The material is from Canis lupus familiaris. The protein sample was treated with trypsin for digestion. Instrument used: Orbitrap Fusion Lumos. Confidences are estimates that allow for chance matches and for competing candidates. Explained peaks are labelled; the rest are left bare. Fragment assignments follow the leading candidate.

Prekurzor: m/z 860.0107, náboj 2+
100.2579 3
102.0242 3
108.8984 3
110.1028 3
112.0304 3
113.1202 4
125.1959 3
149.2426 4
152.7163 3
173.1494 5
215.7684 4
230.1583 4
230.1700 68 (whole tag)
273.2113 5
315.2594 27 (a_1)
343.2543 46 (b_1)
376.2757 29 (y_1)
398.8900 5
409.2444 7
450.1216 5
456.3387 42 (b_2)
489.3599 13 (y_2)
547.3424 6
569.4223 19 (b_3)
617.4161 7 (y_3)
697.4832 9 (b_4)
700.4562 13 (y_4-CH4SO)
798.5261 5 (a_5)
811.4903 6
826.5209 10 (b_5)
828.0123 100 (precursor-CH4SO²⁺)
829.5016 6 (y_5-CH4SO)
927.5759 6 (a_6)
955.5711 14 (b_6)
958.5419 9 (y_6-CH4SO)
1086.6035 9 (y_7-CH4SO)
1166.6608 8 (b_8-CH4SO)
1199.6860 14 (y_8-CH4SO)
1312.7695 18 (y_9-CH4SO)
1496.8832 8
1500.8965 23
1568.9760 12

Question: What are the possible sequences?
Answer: {"(tmt)-IIIQEEM(ox)QLK(tmt)": "99%"}

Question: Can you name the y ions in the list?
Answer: y1, y2 and y3.

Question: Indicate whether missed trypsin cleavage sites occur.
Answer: No, none.

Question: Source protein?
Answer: Isoleucine--tRNA ligase, cytoplasmic (IARS1, A0A8C0M0E3), residues 1052 to 1061.